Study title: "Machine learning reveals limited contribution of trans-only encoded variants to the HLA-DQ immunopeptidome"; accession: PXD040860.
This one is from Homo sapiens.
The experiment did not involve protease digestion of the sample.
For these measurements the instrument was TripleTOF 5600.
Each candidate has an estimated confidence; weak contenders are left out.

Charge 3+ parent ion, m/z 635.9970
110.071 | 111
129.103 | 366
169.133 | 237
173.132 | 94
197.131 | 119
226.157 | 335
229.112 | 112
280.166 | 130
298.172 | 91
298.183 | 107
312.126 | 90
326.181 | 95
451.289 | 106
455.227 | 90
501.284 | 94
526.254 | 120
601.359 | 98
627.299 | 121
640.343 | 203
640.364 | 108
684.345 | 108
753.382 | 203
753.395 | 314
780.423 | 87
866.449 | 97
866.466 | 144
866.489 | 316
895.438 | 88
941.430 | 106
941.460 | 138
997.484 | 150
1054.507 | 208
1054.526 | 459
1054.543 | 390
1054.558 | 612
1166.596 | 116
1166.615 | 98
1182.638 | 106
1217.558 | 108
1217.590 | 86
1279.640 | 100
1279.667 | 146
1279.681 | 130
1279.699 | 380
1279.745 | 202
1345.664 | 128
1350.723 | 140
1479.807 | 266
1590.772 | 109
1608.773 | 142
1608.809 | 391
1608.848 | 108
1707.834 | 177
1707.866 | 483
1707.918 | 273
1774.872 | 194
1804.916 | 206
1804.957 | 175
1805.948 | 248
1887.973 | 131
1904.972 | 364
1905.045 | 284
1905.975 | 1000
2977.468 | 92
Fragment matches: 526.254: y5+, 753.395: y7+ +AR, 866.466: y8+ +L, 997.484: y9+ +M, 1054.543: y10+ +G, 1182.638: y11+ +K, 1279.681: y12+ +P, 640.343: y12++, 1350.723: y13+ +A, 1479.807: y14+ +E, 1608.809: y15+ +E, 1707.866: y16+ +V, 1804.916: y17+ +P, 298.172: b3+ +TPV, 627.299: b6+ +EEA, 455.227: b9++ +PKG, 1774.872: b17+, 1590.772: y15-H2O+, 280.166: b3-H2O+, 1905.975: precursor+, 1805.948: y17+ iso1
Rank 1: TPVEEAPKGMLARGSYSI - 99%
Theoretical neutral mass: 1904.9666 Da; Precursor mass error: +1.3 ppm; Share of listed intensity explained: 40%; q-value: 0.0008